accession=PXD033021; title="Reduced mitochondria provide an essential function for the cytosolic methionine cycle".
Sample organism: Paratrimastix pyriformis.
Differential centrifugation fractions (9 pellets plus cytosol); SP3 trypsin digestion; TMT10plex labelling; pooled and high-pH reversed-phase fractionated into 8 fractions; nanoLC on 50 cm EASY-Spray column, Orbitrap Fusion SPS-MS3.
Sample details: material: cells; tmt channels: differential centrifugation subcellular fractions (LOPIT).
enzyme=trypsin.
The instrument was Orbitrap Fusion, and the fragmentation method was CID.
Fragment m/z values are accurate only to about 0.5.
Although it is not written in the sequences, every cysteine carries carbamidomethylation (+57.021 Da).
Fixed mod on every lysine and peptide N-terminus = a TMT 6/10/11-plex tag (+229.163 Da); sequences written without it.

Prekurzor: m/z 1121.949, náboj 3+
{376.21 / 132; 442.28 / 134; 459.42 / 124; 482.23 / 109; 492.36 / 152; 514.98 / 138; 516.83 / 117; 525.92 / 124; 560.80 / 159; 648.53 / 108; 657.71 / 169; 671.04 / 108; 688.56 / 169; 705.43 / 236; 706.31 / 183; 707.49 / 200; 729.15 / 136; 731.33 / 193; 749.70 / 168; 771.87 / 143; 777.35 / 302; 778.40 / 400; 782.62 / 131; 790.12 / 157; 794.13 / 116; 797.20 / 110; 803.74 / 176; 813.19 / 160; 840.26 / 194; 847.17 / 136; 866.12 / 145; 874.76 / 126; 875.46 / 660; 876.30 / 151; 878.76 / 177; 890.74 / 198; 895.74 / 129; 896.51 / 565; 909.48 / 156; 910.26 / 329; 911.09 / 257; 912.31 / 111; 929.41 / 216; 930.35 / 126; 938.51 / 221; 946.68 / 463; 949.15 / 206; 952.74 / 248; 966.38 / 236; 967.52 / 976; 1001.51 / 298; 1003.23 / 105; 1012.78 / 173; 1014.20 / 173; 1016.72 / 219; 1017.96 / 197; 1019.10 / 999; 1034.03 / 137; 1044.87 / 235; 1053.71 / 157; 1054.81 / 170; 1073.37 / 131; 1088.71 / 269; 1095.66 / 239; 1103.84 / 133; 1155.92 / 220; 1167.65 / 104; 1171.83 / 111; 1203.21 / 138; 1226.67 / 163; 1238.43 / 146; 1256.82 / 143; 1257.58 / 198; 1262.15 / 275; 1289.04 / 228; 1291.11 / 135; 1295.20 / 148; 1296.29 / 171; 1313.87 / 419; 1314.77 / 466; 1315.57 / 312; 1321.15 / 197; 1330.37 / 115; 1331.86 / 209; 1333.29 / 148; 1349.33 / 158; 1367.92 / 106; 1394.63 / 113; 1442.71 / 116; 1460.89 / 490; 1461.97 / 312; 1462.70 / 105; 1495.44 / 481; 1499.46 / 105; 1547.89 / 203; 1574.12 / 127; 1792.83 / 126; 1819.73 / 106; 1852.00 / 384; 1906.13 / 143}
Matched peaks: y12 1460.89, y11 1313.87, y12 isotope 1461.97, y5 777.35, b7 1001.51, b8 1088.71, b17++ 952.74, b11 1331.86, b13 1547.89, y6 890.74, y16++ 909.48, b10-H2O 1256.82, y9 1103.84, y1 376.21, y13 1574.12, b26++ 1394.63
Peptide: TLTELTLSSVGSEDAGIFPLAAAIAENSK
Reliability: 0.99
Calculated monoisotopic mass: 3362.8227 Da
Share of listed intensity explained: 18%
Bonds covered: 12 of 28
Protein match: Protein-serine/threonine phosphatase (PAPYR_11856, A0ABQ8U5L6)
Residues: 169-197
Taxon: Paratrimastix pyriformis
Precursor neutral mass: 3362.825 Da